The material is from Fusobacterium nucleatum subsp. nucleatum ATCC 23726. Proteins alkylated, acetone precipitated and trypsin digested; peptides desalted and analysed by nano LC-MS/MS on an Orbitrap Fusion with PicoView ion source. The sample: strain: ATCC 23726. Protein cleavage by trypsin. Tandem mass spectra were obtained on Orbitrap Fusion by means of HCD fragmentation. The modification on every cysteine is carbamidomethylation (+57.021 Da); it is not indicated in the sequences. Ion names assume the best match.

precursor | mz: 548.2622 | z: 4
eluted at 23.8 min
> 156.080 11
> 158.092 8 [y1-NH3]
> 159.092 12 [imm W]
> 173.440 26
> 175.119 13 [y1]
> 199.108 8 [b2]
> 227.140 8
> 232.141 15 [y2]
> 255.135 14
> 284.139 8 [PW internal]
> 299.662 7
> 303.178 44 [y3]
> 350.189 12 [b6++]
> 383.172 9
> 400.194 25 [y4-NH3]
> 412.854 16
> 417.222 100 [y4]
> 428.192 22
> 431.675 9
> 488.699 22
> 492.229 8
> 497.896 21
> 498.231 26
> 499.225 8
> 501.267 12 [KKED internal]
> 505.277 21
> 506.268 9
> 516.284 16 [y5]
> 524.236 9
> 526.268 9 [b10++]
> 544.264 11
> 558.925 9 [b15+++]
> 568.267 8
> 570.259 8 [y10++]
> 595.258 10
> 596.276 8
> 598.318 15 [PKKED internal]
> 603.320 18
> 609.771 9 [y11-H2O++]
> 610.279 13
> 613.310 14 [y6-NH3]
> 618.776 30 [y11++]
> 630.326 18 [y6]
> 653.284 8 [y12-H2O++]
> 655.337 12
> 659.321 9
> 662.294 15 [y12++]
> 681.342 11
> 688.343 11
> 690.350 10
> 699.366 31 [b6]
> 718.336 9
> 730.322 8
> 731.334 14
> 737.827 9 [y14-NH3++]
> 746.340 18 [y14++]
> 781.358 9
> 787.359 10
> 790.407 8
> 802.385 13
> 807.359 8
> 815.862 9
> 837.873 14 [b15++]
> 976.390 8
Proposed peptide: TPKKEDPASPWLGDNVNAGR + a calcium ion in place of two protons (+37.947 Da) (site open), probable, 90%
Protein: Major outer membrane protein (HMPREF0397_1003, D5RCR8)
Position in protein: 74-93